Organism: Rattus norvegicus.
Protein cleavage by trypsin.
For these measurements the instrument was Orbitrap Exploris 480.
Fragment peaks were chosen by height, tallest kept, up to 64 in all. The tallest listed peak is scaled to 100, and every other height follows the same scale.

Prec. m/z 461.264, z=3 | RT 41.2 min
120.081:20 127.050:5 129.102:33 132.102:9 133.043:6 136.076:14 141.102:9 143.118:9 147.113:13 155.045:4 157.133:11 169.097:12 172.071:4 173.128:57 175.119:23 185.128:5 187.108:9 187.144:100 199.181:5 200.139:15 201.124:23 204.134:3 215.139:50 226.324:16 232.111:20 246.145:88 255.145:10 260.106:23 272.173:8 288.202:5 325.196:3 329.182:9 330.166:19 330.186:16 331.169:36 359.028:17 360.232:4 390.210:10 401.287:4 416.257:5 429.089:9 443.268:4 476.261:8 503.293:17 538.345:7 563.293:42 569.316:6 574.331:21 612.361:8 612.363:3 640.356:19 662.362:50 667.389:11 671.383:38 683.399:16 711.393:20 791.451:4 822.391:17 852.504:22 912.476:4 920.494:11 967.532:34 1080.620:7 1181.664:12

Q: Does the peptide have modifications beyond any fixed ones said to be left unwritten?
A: No, there is none to report.

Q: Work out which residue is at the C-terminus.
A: Arginine (R).

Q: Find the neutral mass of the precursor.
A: Taking the proton mass 1.00728 off the m/z and then multiplying by 3 gives 1380.770 Da.

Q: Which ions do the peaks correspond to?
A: {"120.081": "Imm-F", "141.102": "a2", "169.097": "b2", "175.119": "y1", "325.196": "b3", "390.210": "y3", "503.293": "y4", "569.316": "b5", "574.331": "y5", "612.361": "a6", "640.356": "b6", "671.383": "y6", "683.399": "a7", "711.393": "b7"}

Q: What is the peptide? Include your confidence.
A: APRPFAAPALSQR (99%)
Another precursor seems to contribute: VC[+57.0215]VSGFPR (2+, m/z 461.23): b2 260.106, y2 272.173, y4 476.261, y5 563.293, y6 662.362, y7 822.391